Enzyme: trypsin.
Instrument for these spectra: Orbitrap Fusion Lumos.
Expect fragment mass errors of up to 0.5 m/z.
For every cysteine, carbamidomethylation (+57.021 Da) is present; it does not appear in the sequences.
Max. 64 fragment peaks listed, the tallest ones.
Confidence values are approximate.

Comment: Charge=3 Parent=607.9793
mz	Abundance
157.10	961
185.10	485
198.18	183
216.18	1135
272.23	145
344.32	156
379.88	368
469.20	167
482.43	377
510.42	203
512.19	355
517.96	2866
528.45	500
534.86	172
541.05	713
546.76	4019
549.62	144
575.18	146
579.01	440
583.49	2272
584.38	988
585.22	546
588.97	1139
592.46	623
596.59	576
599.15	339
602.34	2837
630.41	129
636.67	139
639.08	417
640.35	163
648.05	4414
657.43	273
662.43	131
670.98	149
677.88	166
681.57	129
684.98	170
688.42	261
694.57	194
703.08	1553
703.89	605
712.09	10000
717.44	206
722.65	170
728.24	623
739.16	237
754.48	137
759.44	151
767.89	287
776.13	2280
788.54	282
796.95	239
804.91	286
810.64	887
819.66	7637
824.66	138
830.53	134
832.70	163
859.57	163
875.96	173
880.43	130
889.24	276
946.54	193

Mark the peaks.
157.10 -> a2 or y1-H2O; 185.10 -> b2; 510.42 -> b5-H2O; 517.96 -> y9^2 or y13^3; 546.76 -> y14^3 or y4; 583.49 -> y10^2; 602.34 -> p-H2O^3; 648.05 -> y11^2; 657.43 -> b6; 703.08 -> b13^2 or y12-H2O^2; 712.09 -> y12^2; 717.44 -> y6-NH3; 776.13 -> y13^2; 810.64 -> y14-H2O^2; 819.66 -> y14^2

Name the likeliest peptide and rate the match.
1. ALSKQEMQTATSQRSR: 99%

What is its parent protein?
Heterogeneous nuclear ribonucleoprotein A3 isoform X1 (HNRNPA3, A0ABM5EU15), residues 198 to 213.

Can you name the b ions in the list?
b2 and b6.

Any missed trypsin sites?
The chain stayed uncut after K4 and R14, which makes 2.

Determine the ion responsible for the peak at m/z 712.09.
The peak at m/z 712.09 comes from y12^2, that is, the last 12 residues (QEMQTATSQRSR), charge 2+.